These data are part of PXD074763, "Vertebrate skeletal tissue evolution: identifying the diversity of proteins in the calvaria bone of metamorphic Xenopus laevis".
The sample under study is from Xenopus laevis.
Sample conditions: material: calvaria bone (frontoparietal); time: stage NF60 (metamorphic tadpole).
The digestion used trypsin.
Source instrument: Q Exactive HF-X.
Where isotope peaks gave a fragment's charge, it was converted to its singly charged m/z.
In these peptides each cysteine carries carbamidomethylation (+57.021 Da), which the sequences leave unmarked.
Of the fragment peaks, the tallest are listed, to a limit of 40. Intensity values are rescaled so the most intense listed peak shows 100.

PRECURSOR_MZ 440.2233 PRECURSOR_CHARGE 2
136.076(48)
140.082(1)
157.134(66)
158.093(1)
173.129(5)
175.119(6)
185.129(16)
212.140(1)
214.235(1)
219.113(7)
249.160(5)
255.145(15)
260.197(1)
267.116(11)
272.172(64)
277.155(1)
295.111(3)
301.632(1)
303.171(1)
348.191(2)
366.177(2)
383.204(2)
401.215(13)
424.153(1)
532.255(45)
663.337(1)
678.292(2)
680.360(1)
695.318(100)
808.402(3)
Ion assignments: 175.119 -> y1; 272.172 -> y2; 401.215 -> y3; 532.255 -> y4; 695.318 -> y5; 808.402 -> y6; 185.129 -> b2; 348.191 -> b3; 158.093 -> y1-NH3; 255.145 -> y2-NH3; 383.204 -> y3-H2O; 678.292 -> y5-NH3; 157.134 -> a2; 249.160 -> internal LY-CO; 267.116 -> internal YM-CO; 277.155 -> internal LY; 295.111 -> internal YM; 424.153 -> internal YME; 136.076 -> imm. Y
Sequences that fit:
1. ALYMEPR: 0.99
Mass error: +0.0 ppm; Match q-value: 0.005; Measured neutral mass: 878.432 Da; Residues whose order the peaks leave open: none